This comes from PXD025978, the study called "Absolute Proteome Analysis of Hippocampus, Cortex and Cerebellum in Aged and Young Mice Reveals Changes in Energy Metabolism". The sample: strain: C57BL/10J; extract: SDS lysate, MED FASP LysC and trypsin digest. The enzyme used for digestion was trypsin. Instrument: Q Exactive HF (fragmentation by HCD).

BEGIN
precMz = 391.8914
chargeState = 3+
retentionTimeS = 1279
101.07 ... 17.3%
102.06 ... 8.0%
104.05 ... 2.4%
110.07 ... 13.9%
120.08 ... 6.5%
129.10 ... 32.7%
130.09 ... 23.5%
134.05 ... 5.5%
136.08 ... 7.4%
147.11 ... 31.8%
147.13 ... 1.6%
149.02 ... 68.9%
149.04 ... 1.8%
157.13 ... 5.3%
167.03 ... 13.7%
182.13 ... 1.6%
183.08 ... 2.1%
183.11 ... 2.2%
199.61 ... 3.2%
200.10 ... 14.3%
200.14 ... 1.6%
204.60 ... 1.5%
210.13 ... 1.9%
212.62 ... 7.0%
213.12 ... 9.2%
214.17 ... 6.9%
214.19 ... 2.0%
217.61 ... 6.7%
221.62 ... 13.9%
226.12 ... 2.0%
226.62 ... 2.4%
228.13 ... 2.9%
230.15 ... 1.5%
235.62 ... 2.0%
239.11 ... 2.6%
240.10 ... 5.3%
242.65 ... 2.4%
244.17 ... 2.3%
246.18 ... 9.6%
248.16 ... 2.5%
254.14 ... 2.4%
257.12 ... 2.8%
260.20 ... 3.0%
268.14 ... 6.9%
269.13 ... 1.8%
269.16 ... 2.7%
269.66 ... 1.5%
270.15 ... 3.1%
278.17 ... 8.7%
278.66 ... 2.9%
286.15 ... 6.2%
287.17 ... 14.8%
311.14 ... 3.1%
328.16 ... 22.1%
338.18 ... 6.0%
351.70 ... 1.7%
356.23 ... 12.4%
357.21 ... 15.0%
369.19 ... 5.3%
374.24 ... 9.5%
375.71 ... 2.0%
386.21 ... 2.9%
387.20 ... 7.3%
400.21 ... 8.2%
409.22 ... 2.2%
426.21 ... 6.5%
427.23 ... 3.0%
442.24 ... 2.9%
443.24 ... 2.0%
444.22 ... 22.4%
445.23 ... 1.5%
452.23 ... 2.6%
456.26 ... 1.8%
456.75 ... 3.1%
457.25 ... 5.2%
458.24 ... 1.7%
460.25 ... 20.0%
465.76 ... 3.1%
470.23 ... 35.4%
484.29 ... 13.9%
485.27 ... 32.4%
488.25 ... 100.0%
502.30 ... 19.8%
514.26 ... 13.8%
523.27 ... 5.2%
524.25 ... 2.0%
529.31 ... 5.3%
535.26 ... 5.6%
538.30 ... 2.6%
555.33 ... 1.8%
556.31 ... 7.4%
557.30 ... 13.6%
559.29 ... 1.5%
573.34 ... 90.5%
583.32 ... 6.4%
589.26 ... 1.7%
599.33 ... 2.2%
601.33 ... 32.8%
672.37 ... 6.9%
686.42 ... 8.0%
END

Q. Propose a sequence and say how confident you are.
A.
#1 ERTTIAQQVK, 0.99

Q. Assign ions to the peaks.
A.
101.07: immonium Q
102.06: a1+
129.10: y1-H2O+
130.09: y1-NH3+
147.11: y1+
200.10: int(AQ)
200.14: int(QV-CO)
228.13: int(QV)
235.62: b4-H2O++
246.18: y2+
257.12: int(QQ)
268.14: b2-H2O+
269.13: b2-NH3+
286.15: b2+
287.17: y5++
328.16: int(AQQ)
356.23: y3-H2O+
357.21: y3-NH3+
369.19: b3-H2O+
374.24: y3+
387.20: b3+
427.23: int(AQQV)
460.25: a4+
470.23: b4-H2O+
484.29: y4-H2O+
485.27: y4-NH3+
488.25: b4+
502.30: y4+
556.31: y5-NH3+
573.34: y5+
583.32: b5-H2O+
601.33: b5+
672.37: b6+
686.42: y6+

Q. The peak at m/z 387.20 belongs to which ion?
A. The signal at m/z 387.20 corresponds to b3+, namely the first 3 residues (ERT), charge 1+.

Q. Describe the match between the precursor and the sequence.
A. Error in ppm: +0.9 (calculated m/z 391.8911).

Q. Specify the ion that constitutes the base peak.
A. Ion: b4+. m/z: 488.25. Corresponds to the first 4 residues (ERTT), charge 1+.

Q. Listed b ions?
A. b2, b3, b4, b5 and b6.